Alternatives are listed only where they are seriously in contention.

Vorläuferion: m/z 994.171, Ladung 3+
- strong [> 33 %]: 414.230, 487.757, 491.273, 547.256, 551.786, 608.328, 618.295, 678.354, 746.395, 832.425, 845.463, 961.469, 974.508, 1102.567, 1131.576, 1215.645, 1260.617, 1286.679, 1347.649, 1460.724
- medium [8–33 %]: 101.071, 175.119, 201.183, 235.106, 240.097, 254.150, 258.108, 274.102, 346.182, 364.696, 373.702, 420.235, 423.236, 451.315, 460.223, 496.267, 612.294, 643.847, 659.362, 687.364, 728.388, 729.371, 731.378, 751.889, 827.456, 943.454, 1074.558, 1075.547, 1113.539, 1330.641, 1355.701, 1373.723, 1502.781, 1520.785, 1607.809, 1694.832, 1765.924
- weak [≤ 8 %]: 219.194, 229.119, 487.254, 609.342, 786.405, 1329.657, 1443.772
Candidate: (+304.21)-DAPASVEQLASFLSEGLETLASNGNR
Confidence: almost certain
PTMs: an iTRAQ 8-plex tag on the N-terminus | Chemical formula: C120[13C]7H206N35[15N]O46 | Backbone bonds with an ion: 23 of 25 | Protein's organism: Phaeodactylum tricornutum | Measured neutral mass: 2979.491 Da
What each peak is: b8 (1102.567), y11 (1131.576), y13 (1347.649), b6 (845.463), y6 (618.295), y8 (832.425), y9 (961.469), b7 (974.508), y5 (547.256), b2 (491.273), y14 (1460.724), b10 (1286.679), y12 (1260.617), b5 (746.395), b9 (1215.645), int(EQ) (258.108), y7 (731.378), y10 (1074.558), b11-H2O (1355.701), b4 (659.362), b1 (420.235), y16 (1694.832), y4 (460.223), b11 (1373.723), y3 (346.182), y13-NH3 (1330.641), y1 (175.119), b5-H2O (728.388), y15 (1607.809), immonium Q (101.071), int(SF) (235.106), int(EQ-H2O) (240.097), int(SEG) (274.102), b12-H2O (1502.781), b12 (1520.785), y9-H2O (943.454), int(PASVEQ) (612.294), b6-H2O (827.456), y13-H2O (1329.657), int(VE) (229.119)

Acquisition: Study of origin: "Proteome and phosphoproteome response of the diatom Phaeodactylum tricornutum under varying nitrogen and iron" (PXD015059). This one is from Phaeodactylum tricornutum. Sample details: material: cells. The protease used was trypsin. Measurements were performed with LTQ Orbitrap Velos as the instrument.